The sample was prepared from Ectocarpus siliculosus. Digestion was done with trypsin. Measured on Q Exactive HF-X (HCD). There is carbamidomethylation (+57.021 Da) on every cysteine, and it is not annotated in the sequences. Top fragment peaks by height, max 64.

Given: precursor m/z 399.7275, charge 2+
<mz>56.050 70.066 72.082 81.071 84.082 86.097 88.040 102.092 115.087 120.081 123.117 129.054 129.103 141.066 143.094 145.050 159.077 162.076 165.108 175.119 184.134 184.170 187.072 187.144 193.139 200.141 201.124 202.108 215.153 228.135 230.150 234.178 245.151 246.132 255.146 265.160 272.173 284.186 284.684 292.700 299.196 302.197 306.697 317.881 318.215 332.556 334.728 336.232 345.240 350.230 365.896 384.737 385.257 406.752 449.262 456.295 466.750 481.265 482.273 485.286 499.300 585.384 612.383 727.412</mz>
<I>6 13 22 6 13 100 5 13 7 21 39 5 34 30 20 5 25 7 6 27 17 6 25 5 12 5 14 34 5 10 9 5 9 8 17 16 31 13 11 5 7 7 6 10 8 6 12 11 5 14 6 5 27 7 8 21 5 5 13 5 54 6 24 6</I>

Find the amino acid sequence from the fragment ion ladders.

The precursor at m/z 399.7275, charge 2+, has a neutral mass of 797.440 Da.

y ladder (C-terminus first), start = water + proton (19.018):
y1 175.119: +156.101 = R
y2 272.173: +97.054 = P
y3 385.257: +113.084 = L/I
y4 499.300: +114.043 = N
y5 612.383: +113.083 = L/I
y6 727.412: +115.029 = D
From the last y ion up to MH+: 71.04 = A

The peptide comes out as ADLNLPR, calculated mass 797.440 Da. The ladders do not distinguish L from I.

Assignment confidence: 99%
Fragment ions: 175.119 [y_1], 272.173 [y_2], 385.257 [y_3], 499.300 [y_4], 612.383 [y_5], 306.697 [y_5^2+], 727.412 [y_6], 187.072 [b_2], 255.146 [y_2-NH3], 482.273 [y_4-NH3], 159.077 [a_2], 70.066 [imm P], 86.097 [imm L/I], 88.040 [imm D]